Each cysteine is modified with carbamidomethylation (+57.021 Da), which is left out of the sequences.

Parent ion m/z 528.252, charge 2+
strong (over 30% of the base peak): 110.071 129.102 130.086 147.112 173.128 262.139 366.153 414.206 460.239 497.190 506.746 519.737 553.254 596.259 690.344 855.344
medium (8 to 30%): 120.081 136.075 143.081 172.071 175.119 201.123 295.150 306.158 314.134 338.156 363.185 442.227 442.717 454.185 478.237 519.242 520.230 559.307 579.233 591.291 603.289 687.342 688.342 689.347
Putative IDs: {"(carb)-GAGHMVPTDK": 0.99}
Chemical formula: C43H70N14O15S
Share of listed intensity explained: 65%
Measured neutral mass: 1054.489 Da
Order taken from the database: none
Assignments: 110.07 is H immonium, 129.10 is y(1)-H2O, 130.09 is y(1)-NH3, 147.11 is y(1), 172.07 is b(2), 262.14 is y(2), 314.13 is int PTD, 338.16 is b(7)-H2O²⁺, 363.19 is y(3), 366.15 is b(4), 414.21 is y(7)²⁺, 442.23 is y(4)-H2O, 442.72 is y(8)²⁺, 460.24 is y(4), 478.24 is y(9)²⁺, 497.19 is b(5), 519.24 is precursor-H2O²⁺, 519.74 is precursor-NH3²⁺, 559.31 is y(5), 596.26 is b(6), 690.34 is y(6)

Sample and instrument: This sample is of Homo sapiens origin. Recorded for this sample: material: primary fallopian tube epithelial cells. The digestion used trypsin. The fragmentation method was HCD.